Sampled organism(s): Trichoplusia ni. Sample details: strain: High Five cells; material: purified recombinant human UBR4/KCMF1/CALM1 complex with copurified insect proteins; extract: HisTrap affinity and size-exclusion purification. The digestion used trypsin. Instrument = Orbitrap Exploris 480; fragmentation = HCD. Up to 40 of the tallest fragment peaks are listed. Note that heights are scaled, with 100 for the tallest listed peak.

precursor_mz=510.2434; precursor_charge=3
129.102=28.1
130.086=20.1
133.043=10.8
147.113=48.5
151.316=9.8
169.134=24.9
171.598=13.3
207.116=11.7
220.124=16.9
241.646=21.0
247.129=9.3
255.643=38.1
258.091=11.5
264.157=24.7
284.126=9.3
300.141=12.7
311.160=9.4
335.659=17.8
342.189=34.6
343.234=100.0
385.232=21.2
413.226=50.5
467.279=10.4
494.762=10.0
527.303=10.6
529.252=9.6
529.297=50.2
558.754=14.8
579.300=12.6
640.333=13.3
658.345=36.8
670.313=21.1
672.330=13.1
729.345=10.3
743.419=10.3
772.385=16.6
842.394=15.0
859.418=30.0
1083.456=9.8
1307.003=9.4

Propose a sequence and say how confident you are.
1) GQRAPC[+57.0215]SNEGEPVK	0.99

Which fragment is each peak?
147.113 = y1 | 343.234 = y3 | 529.297 = y5 | 658.345 = y6 | 772.385 = y7 | 859.418 = y8 | 558.754 = y10^2+ | 672.330 = y12^2+ | 342.189 = b3 | 171.598 = b3^2+ | 413.226 = b4 | 207.116 = b4^2+ | 255.643 = b5^2+ | 670.313 = b6 | 335.659 = b6^2+ | 129.102 = y1-H2O | 130.086 = y1-NH3 | 640.333 = y6-H2O | 842.394 = y8-NH3 | 247.129 = b5-NH3^2+ | 385.232 = a4 | 258.091 = internal PC[+57.0215] | 284.126 = internal GEP | 133.043 = imm(C(cam))

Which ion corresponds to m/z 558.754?
The signal at m/z 558.754 corresponds to y10^2+, namely the last 10 residues (PCSNEGEPVK), charge 2+.